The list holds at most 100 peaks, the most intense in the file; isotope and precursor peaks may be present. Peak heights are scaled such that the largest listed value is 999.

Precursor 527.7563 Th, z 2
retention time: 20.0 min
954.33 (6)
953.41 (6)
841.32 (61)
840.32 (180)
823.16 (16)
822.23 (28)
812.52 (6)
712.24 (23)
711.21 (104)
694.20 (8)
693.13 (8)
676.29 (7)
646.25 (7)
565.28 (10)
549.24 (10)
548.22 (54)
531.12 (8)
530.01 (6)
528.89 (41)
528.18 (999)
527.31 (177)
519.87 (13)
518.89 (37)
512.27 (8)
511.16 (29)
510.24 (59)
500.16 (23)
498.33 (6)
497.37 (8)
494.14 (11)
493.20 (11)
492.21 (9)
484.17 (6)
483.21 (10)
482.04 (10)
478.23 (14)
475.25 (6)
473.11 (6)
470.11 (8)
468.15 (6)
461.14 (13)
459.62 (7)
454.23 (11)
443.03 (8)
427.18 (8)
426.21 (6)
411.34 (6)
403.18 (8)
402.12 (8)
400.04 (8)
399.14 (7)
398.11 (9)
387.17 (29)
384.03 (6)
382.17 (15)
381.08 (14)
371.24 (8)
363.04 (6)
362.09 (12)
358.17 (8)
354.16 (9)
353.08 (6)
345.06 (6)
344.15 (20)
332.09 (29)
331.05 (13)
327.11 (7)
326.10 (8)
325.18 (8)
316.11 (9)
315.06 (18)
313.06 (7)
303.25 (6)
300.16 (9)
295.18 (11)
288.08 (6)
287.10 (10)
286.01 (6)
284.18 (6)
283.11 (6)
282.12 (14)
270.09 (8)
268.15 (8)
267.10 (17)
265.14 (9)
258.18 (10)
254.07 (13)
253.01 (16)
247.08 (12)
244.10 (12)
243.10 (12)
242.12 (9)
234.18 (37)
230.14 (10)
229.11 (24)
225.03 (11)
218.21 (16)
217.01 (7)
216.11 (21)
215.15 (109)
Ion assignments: 218.21 y2 +AK; 332.09 y3 +N; 461.14 y4 +E; 548.22 y5 +S; 711.21 y6 +Y; 840.32 y7 +E; 953.41 y8 +L; 215.15 b2 +TL; 344.15 b3 +E; 315.06 y3-NH3; 822.23 y7-H2O; 518.89 prec-H2O 2+; 549.24 y5 isotope; 712.24 y6 isotope; 823.16 y7-H2O isotope; 841.32 y7 isotope
Putative peptide: TLEYSENAK, probability 0.99
Mods: none; Formula: C45H71N11O18; Bond coverage: 7 of 8; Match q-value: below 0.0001; Protein: Rqc2 homolog RqcH (rqcH, O34693); Residues: 315-323; Protein's organism: Bacillus subtilis; Residues whose order the peaks leave open: A8-K9

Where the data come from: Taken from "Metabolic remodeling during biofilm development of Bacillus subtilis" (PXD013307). The sample derives from Bacillus subtilis subsp. subtilis NCIB 3610 = ATCC 6051 = DSM 10. Sample conditions: strain: NCIB 3610; material: pellicle biofilm cells; time: 28 h. The proteins underwent trypsin digestion. Ions fragmented via HCD. Low-resolution MS/MS; allow 0.5 m/z on fragment masses.